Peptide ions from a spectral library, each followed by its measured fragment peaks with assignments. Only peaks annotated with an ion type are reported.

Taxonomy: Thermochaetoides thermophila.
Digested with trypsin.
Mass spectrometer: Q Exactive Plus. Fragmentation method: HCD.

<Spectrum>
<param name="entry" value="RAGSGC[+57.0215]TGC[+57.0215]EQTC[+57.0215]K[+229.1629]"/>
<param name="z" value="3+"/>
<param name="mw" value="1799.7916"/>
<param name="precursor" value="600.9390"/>
<mzs>536.307 637.355 376.276 747.323 133.043 589.252 907.353 690.301 879.358 765.415 1036.395 748.390 1008.401 662.305 230.170 719.327 429.221 561.257 268.657 894.458 374.205 290.081 240.098 365.159 747.402 218.060 876.447 262.086 372.199 1164.454 619.344 319.181 1136.459 672.290 258.108</mzs>
<intensities>100.0 93.8 63.6 59.9 35.5 32.5 25.1 24.9 23.1 23.0 21.4 21.3 20.6 19.2 17.3 15.8 15.7 11.6 11.3 10.3 9.4 9.4 8.7 7.6 7.5 7.4 6.6 5.8 5.5 5.5 4.9 4.3 3.9 3.5 3.4</intensities>
<assignment>"y2" "y3" "y1" "b8" "immonium C(cam)" "b6" "b9" "b7" "a9" "y4" "b10" "y4-NH3" "a10" "a7" "intact tag" "a8" "b5" "a6" "y2^2" "y5" "y4-H2O^2" "internal C[+57.0215]E" "internal EQ-H2O" "b8-H2O^2" "y4-H2O" "internal GC[+57.0215]" "y5-H2O" "internal C[+57.0215]T" "b4" "b11" "y3-H2O" "y3^2" "a11" "b7-H2O" "internal EQ"</assignment>
</Spectrum>
Confidence in the match: 99%

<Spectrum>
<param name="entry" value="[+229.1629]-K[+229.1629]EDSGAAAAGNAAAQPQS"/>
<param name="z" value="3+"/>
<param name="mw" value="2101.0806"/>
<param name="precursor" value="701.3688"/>
<mzs>715.887 331.161 751.405 594.836 226.119 630.354 658.865 559.317 786.923 230.170 1117.624 216.098 314.133 523.797 234.108 1188.661 416.253 198.124 822.947 778.416 822.439 217.082 115.086 1046.588 313.151 243.109 1259.700 886.471 831.498 742.398 143.081 1316.721 813.929 214.119 441.210</mzs>
<intensities>100.0 76.6 70.3 53.0 51.4 44.2 43.1 32.5 31.2 14.2 12.5 11.9 11.6 11.5 10.4 10.4 10.1 10.1 10.1 9.3 8.9 8.9 7.5 7.1 7.1 6.6 6.6 5.9 5.9 5.1 5.1 4.6 4.1 4.1 3.8</intensities>
<assignment>"b11^2" "y3" "b12^2" "b8^2" "internal QP" "b9^2" "b10^2" "b7^2" "b13^2" "intact tag" "b7" "y2-H2O" "y3-NH3" "b6^2" "y2" "b8" "b3^2" "internal QP-CO" "b14^2 13C" "b13-NH3^2" "b14^2" "y2-NH3" "internal AA-CO" "b6" "y3-H2O" "internal AGN" "b9" "b15^2" "b3" "b12-H2O^2" "internal AA" "b10" "b14-NH3^2" "internal AAA" "y4-H2O"</assignment>
</Spectrum>
Confidence in the match: 99%

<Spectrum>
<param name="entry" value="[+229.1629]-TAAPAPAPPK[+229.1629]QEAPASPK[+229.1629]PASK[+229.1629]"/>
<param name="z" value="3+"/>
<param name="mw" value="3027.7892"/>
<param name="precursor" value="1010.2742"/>
<mzs>473.292 809.473 1110.672 230.170 641.382 1278.761 631.397 402.255 1194.711 1085.705 1340.831 844.991 670.919 445.297 376.275 331.218 1172.739 1004.596 680.918 169.097 1062.137 781.475 463.307 613.385 1411.863 972.546 543.358 1146.180 303.222 852.838 744.952 1101.658 1199.696 1230.232 570.344 706.437 1349.781 710.435 929.033 1004.271</mzs>
<intensities>100.0 82.7 80.4 65.3 42.3 41.8 41.1 38.9 35.0 29.2 29.0 25.8 21.0 20.3 17.8 17.5 15.6 13.6 12.8 12.6 12.4 11.2 10.9 10.3 10.1 9.3 9.0 8.2 7.7 7.2 7.2 7.2 7.0 6.5 6.3 6.3 6.0 5.9 5.9 5.8</intensities>
<assignment>"b3" "b7" "y15^2" "intact tag" "b5" "y19^2" "y4" "b2" "y17^2" "y6" "y9" "b13^2" "y9^2" "a3" "y1" "b1" "y7" "precursor-NH3^3" "b10^2" "internal AP" "y14^2" "a7" "y2" "y4-H2O" "y10" "b16^2" "y6^2" "y16^2" "a1" "y19^3" "b11^2" "y15-H2O^2" "b18^2" "y18^2" "b4" "y10^2" "y21^2" "internal PASPK[+229.1629]" "b15^2" "precursor-H2O^3"</assignment>
</Spectrum>
Confidence in the match: 99%

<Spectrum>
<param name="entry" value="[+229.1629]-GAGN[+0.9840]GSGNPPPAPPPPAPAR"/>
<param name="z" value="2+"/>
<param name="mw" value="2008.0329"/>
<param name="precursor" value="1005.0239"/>
<mzs>845.396 530.278 1164.653 802.458 1067.604 1480.778 1479.772 230.170 1207.590 817.399 785.432 705.405 970.546 942.453 996.516 363.203 828.373 175.119 731.354 534.303 608.350 1179.602 358.228 287.192 343.208 674.332 827.384 688.384 1147.625 415.249 582.833 511.299 1039.497 330.234 587.300 591.326 1335.722</mzs>
<intensities>100.0 74.6 70.3 55.0 29.4 27.8 27.7 24.8 21.8 20.4 20.3 17.8 17.3 14.0 12.0 11.1 10.4 10.4 9.2 8.7 8.5 8.2 8.1 8.0 7.6 7.5 7.2 7.0 6.4 6.4 5.9 5.7 5.7 5.6 5.3 5.2 4.8</intensities>
<assignment>"b8" "b4" "y12" "y8" "y11" "y16 13C" "y16" "intact tag" "b12" "y18-H2O^2" "y8-NH3" "y7" "y10" "b9" "precursor-NH3^2" "internal PPPA" "b8-NH3" "y1" "b7" "y11^2" "y6" "a12" "b2" "b1" "y3" "b6" "b8-H2O" "y7-NH3" "y12-NH3" "b3" "y12^2" "y5" "b10" "a2" "b5" "y6-NH3" "y14"</assignment>
</Spectrum>
Confidence in the match: 99%